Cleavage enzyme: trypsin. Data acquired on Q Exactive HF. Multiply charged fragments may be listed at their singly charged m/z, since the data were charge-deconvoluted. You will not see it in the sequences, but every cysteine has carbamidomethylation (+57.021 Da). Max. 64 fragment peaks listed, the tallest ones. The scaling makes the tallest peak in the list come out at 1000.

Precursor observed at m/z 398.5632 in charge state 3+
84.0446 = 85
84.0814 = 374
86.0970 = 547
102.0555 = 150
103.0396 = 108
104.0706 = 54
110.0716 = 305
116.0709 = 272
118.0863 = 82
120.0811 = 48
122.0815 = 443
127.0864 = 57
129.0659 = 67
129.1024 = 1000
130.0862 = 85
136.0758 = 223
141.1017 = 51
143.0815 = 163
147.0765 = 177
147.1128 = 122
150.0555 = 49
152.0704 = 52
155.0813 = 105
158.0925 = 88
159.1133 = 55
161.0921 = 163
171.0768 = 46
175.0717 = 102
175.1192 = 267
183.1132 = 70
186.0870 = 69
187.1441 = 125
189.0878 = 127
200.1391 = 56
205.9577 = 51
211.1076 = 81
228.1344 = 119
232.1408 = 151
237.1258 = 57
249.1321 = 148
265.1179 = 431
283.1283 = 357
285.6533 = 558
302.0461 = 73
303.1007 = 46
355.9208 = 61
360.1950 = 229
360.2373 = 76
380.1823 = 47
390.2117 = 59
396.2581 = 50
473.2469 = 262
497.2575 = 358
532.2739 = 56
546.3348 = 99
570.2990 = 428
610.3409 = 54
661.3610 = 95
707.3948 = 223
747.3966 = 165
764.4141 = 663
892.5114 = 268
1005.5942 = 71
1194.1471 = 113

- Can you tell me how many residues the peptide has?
  Its length is 11 residues.

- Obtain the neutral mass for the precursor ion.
  Subtract 1.00728 from the m/z and multiply the result by 3: 1192.668 Da.

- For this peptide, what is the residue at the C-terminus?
  R, that is, arginine.

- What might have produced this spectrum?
  STLKGPIHNAR [secure]

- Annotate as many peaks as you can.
  175.1192 is y1, 360.1950 is y3, 497.2575 is y4, 249.1321 is y4^2, 610.3409 is y5, 707.3948 is y6, 764.4141 is y7, 892.5114 is y8, 1005.5942 is y9, 189.0878 is b2, 158.0925 is y1-17, 171.0768 is b2-18, 161.0921 is a2, 396.2581 is internal LKGP, 84.0814 is Imm-K-17, 86.0970 is Imm-L/I, 110.0716 is Imm-H